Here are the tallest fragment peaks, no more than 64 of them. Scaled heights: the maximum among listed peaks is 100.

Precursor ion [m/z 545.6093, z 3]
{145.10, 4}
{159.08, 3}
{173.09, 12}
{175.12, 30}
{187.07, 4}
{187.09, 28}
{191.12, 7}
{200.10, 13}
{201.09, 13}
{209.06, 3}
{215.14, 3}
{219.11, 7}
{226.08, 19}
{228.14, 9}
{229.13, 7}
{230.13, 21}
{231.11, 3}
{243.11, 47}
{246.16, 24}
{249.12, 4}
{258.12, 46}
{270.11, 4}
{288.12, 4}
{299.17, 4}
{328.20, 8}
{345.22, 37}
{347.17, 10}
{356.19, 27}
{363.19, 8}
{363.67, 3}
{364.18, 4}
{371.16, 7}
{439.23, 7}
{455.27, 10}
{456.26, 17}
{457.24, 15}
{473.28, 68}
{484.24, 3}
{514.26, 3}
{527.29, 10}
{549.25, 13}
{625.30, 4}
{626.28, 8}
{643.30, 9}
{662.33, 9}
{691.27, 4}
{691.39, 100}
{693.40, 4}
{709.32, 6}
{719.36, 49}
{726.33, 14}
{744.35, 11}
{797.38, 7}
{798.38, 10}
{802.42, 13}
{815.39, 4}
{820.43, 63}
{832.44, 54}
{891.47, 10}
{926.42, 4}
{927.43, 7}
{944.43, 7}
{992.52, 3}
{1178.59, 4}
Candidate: NQLTGETAEFAQVAR, 0.99
Modified residues: none
Calculated monoisotopic mass: 1633.8060 Da
Bond coverage: 12 of 14
Protein: Aconitate hydratase A (B9G79_05435, A0A1Z3N6I1)
Explained peaks:
internal-TA-28	145.10
internal-TG	159.08
internal-TA	173.09
y1	175.12
internal-GE	187.07
internal-FA-28	191.12
internal-AQ	200.10
internal-AE	201.09
internal-LT	215.14
internal-FA	219.11
b2-17	226.08
y2-17	229.13
b2	243.11
y2	246.16
internal-TGE-18	270.11
internal-TGE	288.12
internal-AQV	299.17
a3	328.20
y3	345.22
internal-FAQ	347.17
b3	356.19
b4-18	439.23
y4-18	455.27
y4-17	456.26
b4	457.24
y4	473.28
b5	514.26
y5-17	527.29
b6-18	625.30
b6-17	626.28
b6	643.30
y6	691.39
b7	744.35
b8-18	797.38
y7-18	802.42
b8	815.39
y7	820.43
y8	891.47
b9-18	926.42
b9	944.43
y9	992.52
y11	1178.59

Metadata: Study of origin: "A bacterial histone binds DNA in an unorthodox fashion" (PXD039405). Sample conditions: organism: Bdellovibrio bacteriovorus; material: cells; extract: whole cell extract; method: Q Exactive, HCD, 120 min gradient. Proteolytic enzyme: trypsin. Fragmented using HCD.